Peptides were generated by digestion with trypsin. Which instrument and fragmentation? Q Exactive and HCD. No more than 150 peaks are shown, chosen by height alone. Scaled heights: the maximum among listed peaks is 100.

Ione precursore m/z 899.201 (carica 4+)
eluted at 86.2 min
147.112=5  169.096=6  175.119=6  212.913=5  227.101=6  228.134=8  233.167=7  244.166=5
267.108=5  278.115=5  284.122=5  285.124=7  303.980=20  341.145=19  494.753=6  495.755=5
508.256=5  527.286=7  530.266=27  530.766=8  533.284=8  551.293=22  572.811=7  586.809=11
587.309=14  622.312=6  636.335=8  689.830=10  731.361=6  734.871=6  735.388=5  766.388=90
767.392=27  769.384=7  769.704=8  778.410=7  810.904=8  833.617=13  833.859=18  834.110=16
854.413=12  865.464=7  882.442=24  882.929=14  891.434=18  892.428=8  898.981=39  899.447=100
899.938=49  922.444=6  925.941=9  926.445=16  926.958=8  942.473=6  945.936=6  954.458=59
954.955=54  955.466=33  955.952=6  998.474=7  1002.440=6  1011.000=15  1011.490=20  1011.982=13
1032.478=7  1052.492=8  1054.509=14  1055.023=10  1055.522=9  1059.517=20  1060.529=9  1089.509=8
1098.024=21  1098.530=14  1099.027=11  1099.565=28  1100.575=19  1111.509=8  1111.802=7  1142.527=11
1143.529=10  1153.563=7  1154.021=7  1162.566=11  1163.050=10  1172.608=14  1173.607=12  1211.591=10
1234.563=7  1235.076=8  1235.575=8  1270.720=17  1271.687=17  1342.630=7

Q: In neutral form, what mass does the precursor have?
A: 3592.775 Da, obtained as 4 × (m/z − 1.00728).

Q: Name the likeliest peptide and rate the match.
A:
1. AQHTLPQDPAIVQSSLGSGSASSFQPHVPYSPFR	0.99

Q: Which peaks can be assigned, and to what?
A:
| m/z | ion |
|---|---|
| 766.388 | y6 |
| 954.458 | y18^2+ |
| 954.955 | y18^2+ isotope |
| 1099.565 | y9 |
| 530.266 | b10^2+ |
| 767.392 | y6 isotope |
| 882.442 | y16^2+ |
| 551.293 | b5 |
| 1098.024 | y21^2+ |
| 1059.517 | b10 |
| 341.145 | internal PQD |
| 1100.575 | y9 isotope |
| 891.434 | b8 |
| 1271.687 | b12 |
| 926.445 | y17^2+ isotope |
| 1011.000 | y19^2+ |
| 1172.608 | b11 |
| 587.309 | b11^2+ isotope |
| 1054.509 | y20^2+ |
| 1098.530 | y21^2+ isotope |
| 1173.607 | b11 isotope |
| 1099.027 | y21^2+ 2nd isotope |
| 586.809 | b11^2+ |
| 1211.591 | y23^2+ |
| 925.941 | y17^2+ |
| 1060.529 | b10 isotope |
| 228.134 | internal VQ |
| 1089.509 | y21-NH3^2+ |
| 636.335 | b12^2+ |
| 533.284 | b5-H2O |
| 530.766 | b10^2+ isotope |
| 1153.563 | y22-NH3^2+ |
| 778.410 | b15-H2O^2+ |
| 865.464 | y7 |
| 169.096 | internal PA |
| 945.936 | y18-NH3^2+ |
| 175.119 | y1 |
| 734.871 | b14-H2O^2+ |
| 731.361 | y12^2+ |
| 494.753 | b9^2+ |
| 284.122 | internal DPA |

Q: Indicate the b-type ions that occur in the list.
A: b5, b8, b9, b10, b11 and b12.

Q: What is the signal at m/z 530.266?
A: The ion b10^2+ accounts for m/z 530.266: the first 10 residues (AQHTLPQDPA), charge 2+.

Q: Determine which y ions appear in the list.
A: y1, y6, y7, y9, y12, y16, y17, y18, y19, y20, y21 and y23.